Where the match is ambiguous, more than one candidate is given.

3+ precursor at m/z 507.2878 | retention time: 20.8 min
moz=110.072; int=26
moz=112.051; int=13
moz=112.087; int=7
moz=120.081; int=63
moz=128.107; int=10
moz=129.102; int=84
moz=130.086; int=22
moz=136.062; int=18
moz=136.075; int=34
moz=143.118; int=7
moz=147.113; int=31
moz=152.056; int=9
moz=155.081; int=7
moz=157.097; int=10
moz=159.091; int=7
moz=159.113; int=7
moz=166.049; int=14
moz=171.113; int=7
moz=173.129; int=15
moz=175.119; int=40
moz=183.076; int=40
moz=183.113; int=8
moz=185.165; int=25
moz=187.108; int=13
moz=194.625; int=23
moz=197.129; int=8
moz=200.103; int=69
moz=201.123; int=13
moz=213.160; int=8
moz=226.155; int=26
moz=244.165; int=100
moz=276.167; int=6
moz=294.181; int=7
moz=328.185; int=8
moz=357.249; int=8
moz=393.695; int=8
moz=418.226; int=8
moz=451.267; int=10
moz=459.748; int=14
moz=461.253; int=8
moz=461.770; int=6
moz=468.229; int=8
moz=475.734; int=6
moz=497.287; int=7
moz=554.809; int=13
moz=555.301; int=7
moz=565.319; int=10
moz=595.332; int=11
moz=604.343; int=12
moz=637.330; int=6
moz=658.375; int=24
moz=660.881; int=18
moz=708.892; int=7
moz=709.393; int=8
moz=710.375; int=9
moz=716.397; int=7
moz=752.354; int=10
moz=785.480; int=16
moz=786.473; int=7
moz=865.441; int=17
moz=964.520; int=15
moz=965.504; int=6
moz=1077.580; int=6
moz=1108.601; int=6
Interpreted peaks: y2+ at 244.165 | y1-H2O+ at 129.102 | b2+ at 200.103 | b2-NH3+ at 183.076 | y1+ at 147.113 | y2-H2O+ at 226.155 | imm(H) at 110.072 | y1-NH3+ at 130.086 | y12++ at 660.881 | y7+ at 785.480 | y10++ at 554.809 | y11++ at 604.343 | y11-H2O++ at 595.332 | internal IVD at 328.185 | y3+ at 357.249 | y9++ at 497.287 | y13-NH3++ at 716.397 | y10+ at 1108.601 | y8++ at 461.770
Suggested sequence: AQIVDAHTVEVLPK 99%
Mods: none
Calculated mass: 1518.8406 Da
Intensity explained: 47%
Backbone bonds with an ion: 9 of 13
Species: Caulobacter vibrioides
Observed mass: 1518.842 Da

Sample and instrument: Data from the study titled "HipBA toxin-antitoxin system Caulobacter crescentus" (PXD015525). Sample species: Caulobacter vibrioides NA1000. Recorded for this sample: strain: NA1000; material: cells; genotype: wild type; time: exponential phase; medium: PYE; extract: SCX fraction, IMAC phosphopeptide enrichment. Enzyme used for proteolysis: trypsin. Data were collected with HCD fragmentation on Q Exactive.